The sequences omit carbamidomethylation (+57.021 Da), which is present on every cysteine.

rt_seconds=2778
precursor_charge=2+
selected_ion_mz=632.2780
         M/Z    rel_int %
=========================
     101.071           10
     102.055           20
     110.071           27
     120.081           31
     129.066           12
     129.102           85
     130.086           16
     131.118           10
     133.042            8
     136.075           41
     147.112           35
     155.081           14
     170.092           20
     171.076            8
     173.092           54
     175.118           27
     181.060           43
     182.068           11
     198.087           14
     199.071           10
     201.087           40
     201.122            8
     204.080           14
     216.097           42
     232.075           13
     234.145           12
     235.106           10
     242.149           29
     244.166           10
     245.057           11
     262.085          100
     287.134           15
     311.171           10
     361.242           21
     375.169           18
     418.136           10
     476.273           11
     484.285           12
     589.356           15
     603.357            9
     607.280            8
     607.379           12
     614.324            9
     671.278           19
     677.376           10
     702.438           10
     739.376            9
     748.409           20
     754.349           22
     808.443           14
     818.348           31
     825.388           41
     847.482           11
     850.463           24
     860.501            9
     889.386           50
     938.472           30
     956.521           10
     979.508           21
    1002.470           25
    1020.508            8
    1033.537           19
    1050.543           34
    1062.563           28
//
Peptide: NM(ox)IAFYDM(ox)AR (almost certain)
Elemental formula: C54H82N14O17S2 | Theoretical neutral mass: 1262.5424 Da | Error: -0.7 ppm | Protein match: H(+)-transporting two-sector ATPase (100121100, A0A7M7GEF0) | Organism: Nasonia vitripennis | Observed mass: 1262.541 Da | Order taken from the database: N1-M2, Y6-A9
Peak identities: 120.081 F immonium, 136.075 Y immonium, 175.118 y1, 198.087 b2-CH4SO, 245.057 b2-NH3, 262.085 b2, 311.171 b3-CH4SO, 375.169 b3, 607.280 y5-CH4SO, 671.278 y5, 754.349 y6-CH4SO, 818.348 y6, 825.388 y7-CH4SO, 889.386 y7, 938.472 y8-CH4SO, 1002.470 y8
Further peaks fit a co-eluting peptide: AESDGTILLESK/2 at m/z 631.83, with 147.112 y1, 201.087 b2, 234.145 y2, 476.273 y4, 589.356 y5, 702.438 y6, 860.501 y8, 1062.563 y10

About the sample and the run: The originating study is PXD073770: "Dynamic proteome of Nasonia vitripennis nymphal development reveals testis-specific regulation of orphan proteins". Origin (species): Nasonia vitripennis. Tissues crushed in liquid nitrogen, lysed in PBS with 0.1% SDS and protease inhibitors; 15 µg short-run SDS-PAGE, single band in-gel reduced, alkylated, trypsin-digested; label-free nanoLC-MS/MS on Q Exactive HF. Proteins were subjected to digestion with trypsin. Acquisition instrument: Q Exactive HF.